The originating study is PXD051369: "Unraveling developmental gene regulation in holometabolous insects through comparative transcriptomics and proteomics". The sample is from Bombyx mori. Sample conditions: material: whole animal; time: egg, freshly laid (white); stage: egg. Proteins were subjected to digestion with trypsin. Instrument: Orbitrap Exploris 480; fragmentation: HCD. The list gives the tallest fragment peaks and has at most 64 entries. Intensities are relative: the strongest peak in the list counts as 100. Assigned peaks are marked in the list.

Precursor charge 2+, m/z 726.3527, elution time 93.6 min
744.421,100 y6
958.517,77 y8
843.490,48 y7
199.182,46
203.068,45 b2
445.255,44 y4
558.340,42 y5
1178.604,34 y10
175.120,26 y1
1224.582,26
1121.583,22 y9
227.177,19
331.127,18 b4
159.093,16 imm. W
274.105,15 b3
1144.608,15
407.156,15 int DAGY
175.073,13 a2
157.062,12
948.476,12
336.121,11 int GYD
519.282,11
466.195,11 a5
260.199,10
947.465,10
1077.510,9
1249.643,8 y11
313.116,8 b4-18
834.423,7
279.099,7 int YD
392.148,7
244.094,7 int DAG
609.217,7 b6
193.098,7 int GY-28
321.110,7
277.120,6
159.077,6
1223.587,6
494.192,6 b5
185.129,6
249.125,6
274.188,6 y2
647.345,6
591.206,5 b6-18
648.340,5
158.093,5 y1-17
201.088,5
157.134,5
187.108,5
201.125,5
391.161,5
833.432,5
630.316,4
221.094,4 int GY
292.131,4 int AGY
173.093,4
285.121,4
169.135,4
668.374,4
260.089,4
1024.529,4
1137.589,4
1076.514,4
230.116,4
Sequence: SDAGYDVWLGNVR (0.99)
Mods: none | Elemental formula: C64H94N18O21 | Precursor mass error: +4.6 ppm | Bond coverage: 10 of 12 | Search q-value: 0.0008 | Protein: Egg-specific protein (693022, Q17219) | Position in protein: 263-275 | Organism: Bombyx mori | Observed mass: 1450.691 Da | Residues the ladder does not order: S1-D2, G10-N11